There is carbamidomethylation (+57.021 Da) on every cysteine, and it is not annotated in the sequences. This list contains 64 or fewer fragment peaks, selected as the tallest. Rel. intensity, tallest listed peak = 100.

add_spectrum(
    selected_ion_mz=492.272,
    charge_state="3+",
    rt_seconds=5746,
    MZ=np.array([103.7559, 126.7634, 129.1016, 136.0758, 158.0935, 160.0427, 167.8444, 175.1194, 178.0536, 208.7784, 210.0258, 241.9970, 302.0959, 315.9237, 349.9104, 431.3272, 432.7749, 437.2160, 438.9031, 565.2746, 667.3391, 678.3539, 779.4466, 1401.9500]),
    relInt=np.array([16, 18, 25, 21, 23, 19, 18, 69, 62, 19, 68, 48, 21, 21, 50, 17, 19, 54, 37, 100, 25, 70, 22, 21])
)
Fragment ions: y1 +R 175.1194, y3 +FD 437.2160, y4 +Q 565.2746, y5 +L 678.3539, y1-17 158.0935, b6-17 667.3391, b7-18 779.4466
Best hit: QQIKDALLQFDR (good)
PTMs: none; Chemical formula: C65H107N19O20; Backbone bonds with an ion: 4 of 11; Protein match: Small ribosomal subunit protein uS9c (CHLRE_13g573351v5, A8HSU7); Residues: 102-113

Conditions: Taxon: Chlamydomonas reinhardtii. Protein cleavage by trypsin. Acquisition instrument: Q Exactive.